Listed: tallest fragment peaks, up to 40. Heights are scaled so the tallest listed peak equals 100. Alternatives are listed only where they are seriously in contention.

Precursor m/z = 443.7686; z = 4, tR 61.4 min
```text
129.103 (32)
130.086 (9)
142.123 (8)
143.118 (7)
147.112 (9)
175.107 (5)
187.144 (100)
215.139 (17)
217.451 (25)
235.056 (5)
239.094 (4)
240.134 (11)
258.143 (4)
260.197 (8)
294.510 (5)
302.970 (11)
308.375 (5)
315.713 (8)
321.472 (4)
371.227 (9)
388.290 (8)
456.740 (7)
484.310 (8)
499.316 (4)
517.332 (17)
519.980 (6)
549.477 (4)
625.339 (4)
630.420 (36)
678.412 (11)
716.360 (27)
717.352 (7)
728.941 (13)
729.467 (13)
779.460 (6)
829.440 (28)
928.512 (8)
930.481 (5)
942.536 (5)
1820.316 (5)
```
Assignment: TLTTLREDLVLEKLK
Reliability: confident, 99%
Other contenders: none found
Elemental formula: C79H142N20O25 | Backbone bonds with an ion: 9 of 14 | Protein match: Protein Daple (CCDC88C, Q9P219) | Residues: 906-920 | Protein's organism: Homo sapiens | Order not shown by the fragments: T1-L2, L5-D8, L9-V10
Peaks accounted for: 147.112 = y1; 260.197 = y2; 388.290 = y3; 517.332 = y4; 630.420 = y5; 315.713 = y5^2; 678.412 = y11^2; 728.941 = y12^2; 779.460 = y13^2; 519.980 = y13^3; 215.139 = b2; 930.481 = b8; 129.103 = y1-H2O; 130.086 = y1-NH3; 499.316 = y4-H2O; 456.740 = b8-H2O^2; 187.144 = a2; 240.134 = internal-EK-H2O; 258.143 = internal-EK; 371.227 = internal-LEK; 484.310 = internal-LEKL

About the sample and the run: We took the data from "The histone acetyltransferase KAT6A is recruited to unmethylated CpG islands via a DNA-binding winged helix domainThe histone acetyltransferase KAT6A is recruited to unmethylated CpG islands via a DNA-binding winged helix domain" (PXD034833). This one is from Homo sapiens. Sample conditions: strain: HEK293; material: cells; extract: FLAG immunoprecipitation. Proteolysis: trypsin. The peptide ions were fragmented by HCD; the mass spectrometer was Q Exactive HF.